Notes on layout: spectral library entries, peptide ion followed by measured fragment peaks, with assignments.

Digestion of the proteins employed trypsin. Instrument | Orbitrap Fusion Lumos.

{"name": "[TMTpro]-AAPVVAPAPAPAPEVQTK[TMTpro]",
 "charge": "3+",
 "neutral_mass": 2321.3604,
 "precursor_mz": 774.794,
 "masses": [218.857,226.794,226.814,226.831,227.103,230.170,230.753,240.134,266.150,278.073,305.216,309.192,326.171,337.186,371.743,376.252,397.123,407.263,447.289,451.319,459.426,465.648,503.299,552.368,564.405,587.341,615.413,616.922,643.410,671.900,680.424,742.478,745.317,779.493,813.514,960.549,981.602,1005.589,1155.943,1173.676,1341.773,1386.764,1387.749,1392.758,1393.756,1589.154,2177.007],
 "heights": [8,10,100,81,11,23,10,12,18,9,17,14,19,36,14,30,10,12,42,75,10,10,44,34,18,23,18,10,77,11,23,63,17,19,63,11,19,44,13,30,13,12,17,21,45,12,14],
 "ann": ["","","","","int. PE","","","int. APA","int. PAP","","intact tag","","int. PEV","int. APAP","","b1","","","b2","y1","","","y6^2","y2","","y8^2","a4","","b4","","y3","b5","","y4","b6","","b8","y6","","y8","y10","","","","","",""]}
How sure: almost certain, 99%

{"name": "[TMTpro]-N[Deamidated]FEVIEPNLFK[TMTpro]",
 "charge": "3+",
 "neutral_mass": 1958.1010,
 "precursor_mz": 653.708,
 "masses": [120.080,211.144,212.102,216.098,226.813,226.829,230.170,282.574,305.214,323.134,325.186,332.109,358.163,390.757,418.299,420.241,427.232,434.255,451.320,461.786,462.288,475.319,547.340,552.312,561.822,562.327,564.403,567.308,598.388,610.386,618.378,638.383,663.356,689.415,696.352,698.873,711.473,745.498,767.425,771.908,772.408,780.425,795.418,825.517,827.424,837.480,895.444,908.505,922.567,1010.481,1037.545,1093.146,1111.526,1155.912,1271.721,1358.511,1386.683,1389.713],
 "heights": [55,7,40,14,52,67,6,6,11,12,13,8,7,9,14,43,10,12,100,8,9,45,19,12,14,21,8,12,77,23,43,88,22,65,70,23,20,10,14,11,37,16,74,14,10,10,11,23,22,7,29,6,24,8,7,7,8,8],
 "ann": ["immonium F","","","","","","","","intact tag","","int. PNL","","","","","b1","","","y1","y5^2","y5^2 iso1","","","","","","","b2","y2","","","","","","b3","","y3","","a4","","","","b4","y4","","","","b5","y5","","b6","","","","","","",""]}
How sure: almost certain, 99%

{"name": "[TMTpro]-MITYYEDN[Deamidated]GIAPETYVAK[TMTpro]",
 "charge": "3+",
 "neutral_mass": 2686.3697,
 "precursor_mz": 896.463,
 "masses": [136.075,199.107,226.815,226.831,227.102,230.170,233.180,237.122,265.118,288.081,293.113,298.139,305.214,310.139,328.150,355.160,373.172,381.176,388.288,398.223,399.114,408.139,408.260,436.254,445.206,451.319,463.217,473.203,488.759,491.213,521.351,522.356,547.314,549.338,556.318,562.293,580.188,590.281,621.424,632.375,637.420,650.386,661.320,784.488,785.480,795.436,813.448,885.536,948.517,976.511,1014.575,1077.563,1093.622,1105.554,1111.630,1182.666,1220.581,1335.605,1364.623,1374.625,1392.629,1477.719,1505.713,1576.749],
 "heights": [23,8,7,4,20,4,3,3,7,3,8,4,6,19,23,3,3,4,4,9,4,7,3,20,4,52,7,9,5,10,6,100,6,25,10,5,5,6,53,9,2,38,4,25,8,12,65,23,4,31,5,3,3,17,45,11,24,9,5,2,25,2,11,13],
 "ann": ["immonium Y","int. PE-CO","","","int. PE","","","int. TY-CO","int. TY","int. DN[Deamidated]G","int. YE","int. APE","intact tag","int. PET-H2O","int. PET","","","","","","","int. YED","a1","b1","","y1","","","","int. PETY","","y2","y7-H2O^2","b2","y7^2","","","int. PETYV","y3","b3-H2O","","b3","int. PETYVA","y4","","b4-H2O","b4","y5","a5","b5","y6","a6","y7-H2O","b6","y7","y8","b7","b8","","b9-H2O","b9","a10","b10","b11"]}
How sure: almost certain, 99%

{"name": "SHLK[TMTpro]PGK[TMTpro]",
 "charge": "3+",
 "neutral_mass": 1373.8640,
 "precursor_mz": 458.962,
 "masses": [149.045,167.055,221.084,225.043,225.098,226.811,226.827,239.095,281.051,294.693,295.103,299.061,305.214,313.114,333.225,338.182,343.219,355.070,369.122,371.748,385.746,388.288,405.315,414.758,451.320,461.305,462.301,508.340,519.351,530.316,530.363,546.395,575.890,588.381,605.394,609.377,610.372,662.454,685.430,690.447,745.336,883.579,1156.113,1328.488],
 "heights": [28,60,38,96,64,16,54,100,13,33,27,98,60,8,6,24,16,5,13,5,9,61,10,3,49,46,4,10,11,4,6,6,4,14,55,4,4,6,28,12,6,4,4,3],
 "ann": ["","","","","b2","","","","","","","","intact tag","","","b3","","","","","b4^2","","","","y1","","","y2","y4^2","","","","y5^2","","y3","","","","","","","","",""]}
How sure: almost certain, 99%

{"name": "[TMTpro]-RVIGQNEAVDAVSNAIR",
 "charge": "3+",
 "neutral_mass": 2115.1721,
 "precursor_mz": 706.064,
 "masses": [175.119,226.817,226.832,230.170,231.162,244.092,271.175,273.119,286.140,288.203,342.214,359.241,415.779,429.777,438.291,451.323,456.255,472.801,473.283,478.285,486.798,508.342,537.323,542.807,543.358,551.320,560.315,572.842,586.839,610.333,622.376,636.373,656.442,659.384,685.370,693.385,693.887,700.060,700.390,729.405,730.420,778.939,813.449,822.454,841.522,845.447,870.473,879.477,944.515,972.518,978.024,981.034,995.531,1015.552,1101.633,1126.586,1144.582,1172.675,1225.629,1231.648,1258.640,1443.716,1556.803,1655.875],
 "heights": [13,6,2,2,2,2,3,3,2,2,2,2,3,5,3,3,2,3,2,3,6,5,19,4,7,38,14,5,32,3,3,13,9,12,3,3,47,9,19,27,45,9,8,6,5,38,3,7,21,13,26,100,15,21,5,2,6,4,4,8,5,6,4,3],
 "ann": ["y1","","","","b1^2","int. NE","y2-NH3","int. SNA","int. AVD","y2","y3-NH3","y3","","b5^2","","","y4-NH3","","y4","b6-NH3^2","b6^2","","","b7-NH3^2","b2-NH3","b7^2","y5","","b8^2","","","b9^2","b3-NH3","y6","b10-NH3^2","","b10^2","p-H2O^3","p-NH3^3","b11^2","y7","b12^2","b13-H2O^2","b13^2","b5-NH3","y8","b14-H2O^2","b14^2","y9","","","","","y10","b7","y11-H2O","","b8","","","y12","y14","y15","y16"]}
How sure: almost certain, 99%